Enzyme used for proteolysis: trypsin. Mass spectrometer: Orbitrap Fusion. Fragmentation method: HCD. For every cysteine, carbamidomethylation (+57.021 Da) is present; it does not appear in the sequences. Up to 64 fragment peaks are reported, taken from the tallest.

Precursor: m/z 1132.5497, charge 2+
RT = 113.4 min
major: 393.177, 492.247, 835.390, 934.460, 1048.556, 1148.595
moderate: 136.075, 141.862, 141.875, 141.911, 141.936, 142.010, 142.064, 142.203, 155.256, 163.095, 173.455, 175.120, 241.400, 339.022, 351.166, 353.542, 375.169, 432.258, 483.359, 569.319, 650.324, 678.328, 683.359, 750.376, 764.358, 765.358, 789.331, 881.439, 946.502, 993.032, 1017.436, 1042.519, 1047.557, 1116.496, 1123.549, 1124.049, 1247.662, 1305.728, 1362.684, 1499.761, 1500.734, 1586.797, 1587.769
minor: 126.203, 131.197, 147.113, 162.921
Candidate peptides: {"YTQVWSHDVTIVANSTEASR": 0.99}
Formula: C98H150N28O34 | Error: -0.9 ppm | Backbone bonds with an ion: 12 of 19 | Observed mass: 2263.085 Da
Labelled peaks: 1148.595: y11, 835.390: y8, 934.460: y9, 492.247: b4, 1048.556: y10 M+1, 393.177: b3, 1047.557: y10, 1499.761: y14, 1124.049: precursor-NH3++, 1362.684: y13, 1500.734: b13, 678.328: b5, 1247.662: y12, 136.075: imm(Y), 375.169: b3-H2O, 1116.496: b9, 765.358: b6, 1017.436: b8, 1586.797: y15, 750.376: y14++, 764.358: y7, 1123.549: precursor-H2O++, 1042.519: y19-NH3++, 175.120: y1